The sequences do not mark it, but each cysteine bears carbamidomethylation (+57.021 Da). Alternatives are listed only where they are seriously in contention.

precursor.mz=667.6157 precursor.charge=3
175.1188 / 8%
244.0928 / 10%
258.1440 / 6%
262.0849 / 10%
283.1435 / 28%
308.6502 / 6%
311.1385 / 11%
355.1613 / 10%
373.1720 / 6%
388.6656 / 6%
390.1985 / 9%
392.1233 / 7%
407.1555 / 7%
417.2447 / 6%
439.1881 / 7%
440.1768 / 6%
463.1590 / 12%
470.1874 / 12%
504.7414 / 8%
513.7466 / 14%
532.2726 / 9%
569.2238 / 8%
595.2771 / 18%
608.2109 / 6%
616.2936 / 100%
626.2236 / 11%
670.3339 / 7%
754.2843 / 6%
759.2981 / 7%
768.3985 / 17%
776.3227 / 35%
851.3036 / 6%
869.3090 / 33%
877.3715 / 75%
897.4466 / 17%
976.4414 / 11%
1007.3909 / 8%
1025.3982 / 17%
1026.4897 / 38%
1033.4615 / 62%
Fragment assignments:
- 390.1985: y3
- 616.2936: y5
- 308.6502: y5++
- 776.3227: y6
- 388.6656: y6++
- 877.3715: y7
- 439.1881: y7++
- 976.4414: y8
- 1033.4615: y9
- 392.1233: b4
- 463.1590: b5
- 626.2236: b6
- 754.2843: b7
- 869.3090: b8
- 1025.3982: b10
- 373.1720: y3-NH3
- 759.2981: y6-NH3
- 608.2109: b6-H2O
- 851.3036: b8-H2O
- 1007.3909: b10-H2O
- 244.0928: internal QD
- 258.1440: internal GVT
- 262.0849: internal TC
- 355.1613: internal PEQ
- 407.1555: internal YQD
- 470.1874: internal PEQD
Peptide call: SSGCAYQDVGVTCPEQDK
Est. probability: 99%
PTMs: only the fixed ones
Chemical formula: C80H125N23O33S2
Share of listed intensity explained: 71%
Bond coverage: 11 of 17
Protein: Myeloperoxidase (MPO, P05164)
Location: 155-172
Neutral mass: 1999.825 Da
Residues whose order the peaks leave open: S1-C4, P14-E15, Q16-K18

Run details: Sample source (organism): Homo sapiens. Sample details: strain: NB4; material: cells; medium: RPMI-1640; method: label-free nanoLC-MS/MS, Q Exactive, Top10 HCD. Digestion was done with trypsin. Fragmentation method: HCD.